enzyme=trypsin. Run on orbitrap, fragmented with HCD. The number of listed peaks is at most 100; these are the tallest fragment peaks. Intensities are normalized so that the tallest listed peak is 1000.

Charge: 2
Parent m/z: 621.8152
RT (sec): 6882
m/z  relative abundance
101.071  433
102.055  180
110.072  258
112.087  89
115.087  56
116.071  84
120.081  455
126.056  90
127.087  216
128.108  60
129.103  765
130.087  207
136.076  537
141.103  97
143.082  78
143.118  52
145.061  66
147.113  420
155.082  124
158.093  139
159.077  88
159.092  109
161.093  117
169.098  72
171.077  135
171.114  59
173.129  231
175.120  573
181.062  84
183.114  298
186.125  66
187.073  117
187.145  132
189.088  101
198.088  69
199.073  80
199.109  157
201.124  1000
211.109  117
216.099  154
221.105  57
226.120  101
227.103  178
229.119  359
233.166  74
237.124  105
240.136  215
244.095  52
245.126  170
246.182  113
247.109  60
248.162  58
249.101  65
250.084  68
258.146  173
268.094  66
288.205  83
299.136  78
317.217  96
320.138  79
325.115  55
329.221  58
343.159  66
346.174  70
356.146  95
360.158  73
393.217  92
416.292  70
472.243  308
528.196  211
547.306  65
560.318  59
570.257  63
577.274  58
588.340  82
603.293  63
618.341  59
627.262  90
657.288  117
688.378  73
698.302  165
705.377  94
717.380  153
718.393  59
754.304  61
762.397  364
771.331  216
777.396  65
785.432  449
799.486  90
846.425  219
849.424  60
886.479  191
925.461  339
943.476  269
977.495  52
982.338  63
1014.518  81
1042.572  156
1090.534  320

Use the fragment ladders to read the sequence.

A precursor at m/z 621.8152 with charge 2+ means a neutral mass of 1241.616 Da.

y ladder as read from the C-terminus, with water plus a proton (19.018) as the base:
y1 147.113: +128.095 = K
y2 246.182: +99.069 = V
y3 317.217: +71.035 = A
y4 416.292: +99.075 = V
y6 588.340: +172.048 = a gap consistent with D + G
y7 717.380: +129.040 = E
y8 846.425: +129.045 = E
y9 943.476: +97.051 = P
y10 1014.518: +71.042 = A
From the final y ion to the full peptide (MH+): 228.11 = a gap consistent with D + L/I, or E + V, or M + P, or N + N

Result: [gap 228.11]APEE[gap 172.048]VAVK, incomplete where a mass is shown.

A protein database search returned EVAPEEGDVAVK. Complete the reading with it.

Gap 228.11 -> EV (228.111)
Gap 172.048 -> GD (172.048)
Calculated mass 1241.614 Da; observed 1241.616 Da.

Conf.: 0.99
Peak annotations:
m/z 102.055: a1
m/z 129.103: y1-H2O
m/z 130.087: y1-NH3
m/z 147.113: y1
m/z 201.124: a2
m/z 211.109: b2-H2O
m/z 229.119: b2
m/z 246.182: y2
m/z 317.217: y3
m/z 356.146: internal-PEE
m/z 416.292: y4
m/z 472.243: y9++
m/z 528.196: internal-PEEGD
m/z 588.340: y6
m/z 627.262: internal-PEEGDV
m/z 717.380: y7
m/z 846.425: y8
m/z 925.461: y9-H2O
m/z 943.476: y9
m/z 1014.518: y10